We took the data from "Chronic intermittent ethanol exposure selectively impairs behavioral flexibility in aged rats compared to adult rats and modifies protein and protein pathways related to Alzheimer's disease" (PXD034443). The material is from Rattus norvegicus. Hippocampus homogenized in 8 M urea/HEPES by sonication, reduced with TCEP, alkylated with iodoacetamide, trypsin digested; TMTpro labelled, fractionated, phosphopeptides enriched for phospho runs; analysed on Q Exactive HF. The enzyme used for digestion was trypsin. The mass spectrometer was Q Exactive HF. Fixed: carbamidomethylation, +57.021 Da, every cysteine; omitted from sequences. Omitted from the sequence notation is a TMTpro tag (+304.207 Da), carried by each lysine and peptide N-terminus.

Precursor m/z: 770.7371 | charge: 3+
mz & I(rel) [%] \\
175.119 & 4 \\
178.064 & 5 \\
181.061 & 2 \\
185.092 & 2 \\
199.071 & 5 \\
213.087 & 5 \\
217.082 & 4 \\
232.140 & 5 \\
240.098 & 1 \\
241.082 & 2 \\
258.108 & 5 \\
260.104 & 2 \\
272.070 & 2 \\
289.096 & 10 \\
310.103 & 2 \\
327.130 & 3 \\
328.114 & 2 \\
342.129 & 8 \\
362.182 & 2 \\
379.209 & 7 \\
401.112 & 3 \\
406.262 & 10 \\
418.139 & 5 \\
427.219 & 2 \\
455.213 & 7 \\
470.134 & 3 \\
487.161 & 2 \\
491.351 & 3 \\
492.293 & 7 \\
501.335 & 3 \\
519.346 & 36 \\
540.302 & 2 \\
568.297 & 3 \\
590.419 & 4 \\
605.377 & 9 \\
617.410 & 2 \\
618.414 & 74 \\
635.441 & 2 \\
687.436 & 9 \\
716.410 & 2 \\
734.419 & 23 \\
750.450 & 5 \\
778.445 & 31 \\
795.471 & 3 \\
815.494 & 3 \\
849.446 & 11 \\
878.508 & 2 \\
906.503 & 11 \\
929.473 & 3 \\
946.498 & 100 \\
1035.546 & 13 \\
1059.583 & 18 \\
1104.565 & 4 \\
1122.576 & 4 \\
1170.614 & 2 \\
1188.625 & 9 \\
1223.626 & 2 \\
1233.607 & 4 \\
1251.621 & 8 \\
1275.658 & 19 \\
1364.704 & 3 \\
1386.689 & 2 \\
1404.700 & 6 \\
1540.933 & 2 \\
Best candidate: TIVCQESELPDELLFGR
Probability: 0.99
Molecular formula: C95[13C]7H165N23[15N]2O33S
Precursor error: -0.1 ppm
Intensity explained: 91%
Bonds covered: 16 of 16
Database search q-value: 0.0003
Residues whose order the peaks leave open: none
Ions assigned: 175.119 (y1+ +R), 232.140 (y2+ +G), 379.209 (y3+ +F), 492.293 (y4+ +L), 605.377 (y5+ +L), 734.419 (y6+ +E), 849.446 (y7+ +D), 946.498 (y8+ +P), 1059.583 (y9+ +L), 1188.625 (y10+ +E), 1275.658 (y11+ +S), 1404.700 (y12+ +E), 406.262 (b1+ +T), 519.346 (b2+ +I), 618.414 (b3+ +V), 778.445 (b4+ +C), 906.503 (b5+ +Q), 1035.546 (b6+ +E), 1122.576 (b7+ +S), 1251.621 (b8+ +E), 1364.704 (b9+ +L), 362.182 (y3-NH3+), 716.410 (y6-H2O+), 929.473 (y8-NH3+), 1170.614 (y10-H2O+), 1386.689 (y12-H2O+), 501.335 (b2-H2O+), 1104.565 (b7-H2O+), 1233.607 (b8-H2O+), 491.351 (a2+), 590.419 (a3+), 750.450 (a4+), 878.508 (a5+), 1223.626 (a8+), 185.092 (internal PD-CO), 199.071 (internal ES-H2O), 213.087 (internal PD), 217.082 (internal ES), 240.098 (internal QE-H2O), 258.108 (internal QE), 260.104 (internal VC), 289.096 (internal CQ), 342.129 (internal PDE), 418.139 (internal CQE), 427.219 (internal SELP), 455.213 (internal ELPD), 568.297 (internal PDELL)